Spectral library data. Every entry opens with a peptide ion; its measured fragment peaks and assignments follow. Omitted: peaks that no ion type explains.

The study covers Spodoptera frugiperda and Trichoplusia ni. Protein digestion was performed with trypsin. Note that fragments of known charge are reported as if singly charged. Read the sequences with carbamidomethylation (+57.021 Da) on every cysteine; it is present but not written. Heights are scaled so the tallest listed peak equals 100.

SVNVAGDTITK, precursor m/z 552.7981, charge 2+
129.103 6 y1-18
147.113 7 y1
159.113 67 a2
186.124 33 int. VN-28
187.108 29 b2
214.119 10 int. VN
301.151 29 b3
462.286 9 y4
634.342 17 y6
705.382 100 y7
804.444 13 y8
918.487 47 y9
Confidence: 0.99

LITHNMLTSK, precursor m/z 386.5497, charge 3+
129.102 87 y1-18
130.086 19 y1-17
147.113 79 y1
199.180 72 a2
234.145 47 y2
335.189 27 y3
448.276 21 y4
466.242 24 y8^2
693.365 49 y6
830.422 100 y7
Confidence: 0.99